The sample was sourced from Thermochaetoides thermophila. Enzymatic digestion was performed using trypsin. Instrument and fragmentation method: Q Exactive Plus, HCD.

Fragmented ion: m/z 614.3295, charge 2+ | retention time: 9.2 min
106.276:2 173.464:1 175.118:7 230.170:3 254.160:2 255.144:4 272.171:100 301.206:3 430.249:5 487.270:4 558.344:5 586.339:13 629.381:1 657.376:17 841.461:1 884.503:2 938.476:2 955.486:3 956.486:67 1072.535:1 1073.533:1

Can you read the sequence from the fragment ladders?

Charge 2+ and m/z 614.3295 put the neutral mass of the precursor at 1226.644 Da.

b series read N-terminus first; origin at a proton (1.007):
b1 301.206: +300.199 = A with the terminal +229.16
b2 430.249: +129.043 = E
b3 487.270: +57.021 = G
b4 586.339: +99.069 = V
b5 657.376: +71.037 = A
b7 841.461: +184.085 = a gap, perhaps P + S
b8 956.486: +115.025 = D
Final b -> MH+ less water: 253.16 = a gap, perhaps P + R

Sequence with mass gaps: (+229.16)-AEGVA<184.085>D<253.16>.

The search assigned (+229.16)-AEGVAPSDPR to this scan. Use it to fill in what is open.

PS weighs 184.085, for the gap of 184.085.
PR weighs 253.154, for the gap of 253.16.
Total: 1226.646 Da calculated, 1226.644 Da from the precursor.

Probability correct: 99%
What each peak is: 272.171 -> y2, 956.486 -> b8, 657.376 -> b5, 586.339 -> b4, 175.118 -> y1, 430.249 -> b2, 558.344 -> a4, 255.144 -> y2-NH3, 487.270 -> b3, 230.170 -> whole tag, 301.206 -> b1, 938.476 -> b8-H2O, 254.160 -> y2-H2O, 841.461 -> b7, 629.381 -> a5